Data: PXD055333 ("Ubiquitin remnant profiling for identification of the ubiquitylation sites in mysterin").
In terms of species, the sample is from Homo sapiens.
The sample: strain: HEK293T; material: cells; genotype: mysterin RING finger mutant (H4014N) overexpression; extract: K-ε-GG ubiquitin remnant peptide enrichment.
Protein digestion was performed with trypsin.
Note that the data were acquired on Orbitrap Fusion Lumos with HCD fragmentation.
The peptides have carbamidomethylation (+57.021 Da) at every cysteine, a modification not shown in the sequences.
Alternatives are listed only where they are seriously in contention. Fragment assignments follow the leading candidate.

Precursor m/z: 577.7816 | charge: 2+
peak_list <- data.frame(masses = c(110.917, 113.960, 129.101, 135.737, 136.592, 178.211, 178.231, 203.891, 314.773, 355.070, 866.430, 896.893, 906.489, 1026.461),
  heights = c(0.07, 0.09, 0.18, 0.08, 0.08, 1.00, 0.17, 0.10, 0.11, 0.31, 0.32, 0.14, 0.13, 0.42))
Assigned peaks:
866.430  y6
1026.461  y7
Hits:
1. KCGMK(gg)NFR - 0.90
Modified residues: a diglycine remnant of ubiquitin on K5
Mass error: +0.2 ppm
Bond coverage: 2 of 7
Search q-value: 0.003
Taxon: Homo sapiens
Observed mass: 1153.549 Da
Residues whose order the peaks leave open: G3-R8